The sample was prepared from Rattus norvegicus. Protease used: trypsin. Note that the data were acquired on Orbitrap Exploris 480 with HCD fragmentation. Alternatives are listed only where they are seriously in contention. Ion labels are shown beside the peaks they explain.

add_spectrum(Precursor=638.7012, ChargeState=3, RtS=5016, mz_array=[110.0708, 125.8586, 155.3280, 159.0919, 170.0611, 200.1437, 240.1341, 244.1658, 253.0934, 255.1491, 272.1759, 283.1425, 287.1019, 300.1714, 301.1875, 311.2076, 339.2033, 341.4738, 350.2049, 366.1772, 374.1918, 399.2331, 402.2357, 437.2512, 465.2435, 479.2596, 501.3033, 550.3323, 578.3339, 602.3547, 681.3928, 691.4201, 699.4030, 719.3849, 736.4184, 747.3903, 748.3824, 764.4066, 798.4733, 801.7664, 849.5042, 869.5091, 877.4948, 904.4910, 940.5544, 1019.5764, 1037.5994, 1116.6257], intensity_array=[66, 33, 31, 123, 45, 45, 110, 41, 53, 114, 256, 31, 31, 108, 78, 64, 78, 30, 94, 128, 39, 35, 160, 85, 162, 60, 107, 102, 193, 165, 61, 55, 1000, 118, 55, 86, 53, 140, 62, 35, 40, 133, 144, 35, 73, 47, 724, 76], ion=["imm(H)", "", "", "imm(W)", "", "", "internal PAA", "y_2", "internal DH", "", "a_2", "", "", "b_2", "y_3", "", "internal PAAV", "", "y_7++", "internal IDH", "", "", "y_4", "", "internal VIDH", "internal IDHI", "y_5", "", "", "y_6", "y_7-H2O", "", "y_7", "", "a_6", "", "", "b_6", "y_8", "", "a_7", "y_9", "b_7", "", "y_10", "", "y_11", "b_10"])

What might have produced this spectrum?
#1 WLVIDHIPAAVPTVTGPK, probability 99%